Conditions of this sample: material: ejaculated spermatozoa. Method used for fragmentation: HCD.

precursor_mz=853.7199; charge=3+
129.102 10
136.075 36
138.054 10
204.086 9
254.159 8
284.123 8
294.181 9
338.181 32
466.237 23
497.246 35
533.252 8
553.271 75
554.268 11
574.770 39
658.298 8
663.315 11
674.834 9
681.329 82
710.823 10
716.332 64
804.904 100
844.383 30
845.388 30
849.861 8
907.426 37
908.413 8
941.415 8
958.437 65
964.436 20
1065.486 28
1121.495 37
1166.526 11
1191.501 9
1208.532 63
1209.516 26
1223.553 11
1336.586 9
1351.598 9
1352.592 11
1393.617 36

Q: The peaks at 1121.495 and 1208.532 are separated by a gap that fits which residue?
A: Observed difference: 87.037. Matching residue: serine (S). Residue mass: 87.032.

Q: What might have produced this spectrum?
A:
- RPGGEPSPEGTTGQSYNQYSQRY, very high, 99%

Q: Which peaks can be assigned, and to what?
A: imm(Y) 136.08; b2+ 254.16; int(GEP) 284.12; y2+ 338.18; y3+ 466.24; b5+ 497.25; b11++ 533.25; y4+ 553.27; b12-H2O++ 574.77; b7-H2O+ 663.32; b7+ 681.33; b15-H2O++ 710.82; y5+ 716.33; y6+ 844.38; y6+ isotope 845.39; b17-NH3++ 849.86; b9+ 907.43; y7-NH3+ 941.42; y7+ 958.44; b10+ 964.44; b11+ 1065.49; y8+ 1121.50; b12+ 1166.53; y9-NH3+ 1191.50; y9+ 1208.53; b13+ 1223.55; y10+ 1336.59; b14+ 1351.60; b14+ isotope 1352.59; y11+ 1393.62

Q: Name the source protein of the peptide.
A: Fibronectin (FN1, P02751), residues 2426 to 2448.

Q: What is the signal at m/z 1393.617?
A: The peak at m/z 1393.617 is the ion y11+, which here means the last 11 residues (GQSYNQYSQRY), charge 1+.